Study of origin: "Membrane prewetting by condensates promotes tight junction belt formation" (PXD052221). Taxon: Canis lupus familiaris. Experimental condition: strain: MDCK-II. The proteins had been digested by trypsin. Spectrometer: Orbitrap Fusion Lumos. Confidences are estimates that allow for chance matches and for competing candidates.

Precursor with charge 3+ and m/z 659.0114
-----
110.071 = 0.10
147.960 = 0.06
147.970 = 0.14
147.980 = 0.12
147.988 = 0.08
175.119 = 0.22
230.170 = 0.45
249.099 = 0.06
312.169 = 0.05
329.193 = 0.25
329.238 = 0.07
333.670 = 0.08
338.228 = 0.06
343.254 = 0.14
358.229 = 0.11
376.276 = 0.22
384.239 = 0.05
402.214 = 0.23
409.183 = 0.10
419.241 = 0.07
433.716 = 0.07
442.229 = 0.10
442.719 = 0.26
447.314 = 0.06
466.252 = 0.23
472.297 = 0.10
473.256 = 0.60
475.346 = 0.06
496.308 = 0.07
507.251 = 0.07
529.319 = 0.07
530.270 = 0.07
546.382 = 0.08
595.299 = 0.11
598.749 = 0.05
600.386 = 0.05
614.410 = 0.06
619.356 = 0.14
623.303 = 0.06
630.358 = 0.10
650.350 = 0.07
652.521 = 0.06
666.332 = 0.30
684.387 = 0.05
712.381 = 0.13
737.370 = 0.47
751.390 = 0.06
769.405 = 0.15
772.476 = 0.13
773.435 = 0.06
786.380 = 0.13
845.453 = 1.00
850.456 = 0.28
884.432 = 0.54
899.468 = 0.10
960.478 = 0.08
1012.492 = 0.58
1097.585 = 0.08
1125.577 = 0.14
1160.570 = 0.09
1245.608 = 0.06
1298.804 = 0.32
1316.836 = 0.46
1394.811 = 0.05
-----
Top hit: (tmt)-LH(ox)SEGDQLLAAEHPGR
Match confidence: fairly high
Elemental formula: C81[13C]4H136N25[15N]O28; Mass error: +0.1 ppm; Explained intensity: 47%; Cleavages seen: 13 of 15; Neutral mass: 1974.012 Da; Order not shown by the fragments: S3-E4, P14-G15
Peak assignments: 110.071 [H immonium], 175.119 [y1], 230.170 [whole tag], 312.169 [y3-NH3], 329.193 [y3], 333.670 [y6++], 343.254 [b1], 409.183 [internal AAEH], 433.716 [b6-H2O++], 442.719 [b6++], 466.252 [y4], 496.308 [b2], 595.299 [y5], 666.332 [y6], 684.387 [a4], 712.381 [b4], 737.370 [y7], 751.390 [b5-H2O], 769.405 [b5], 850.456 [y8], 884.432 [b6], 1012.492 [b7], 1097.585 [a8], 1125.577 [b8]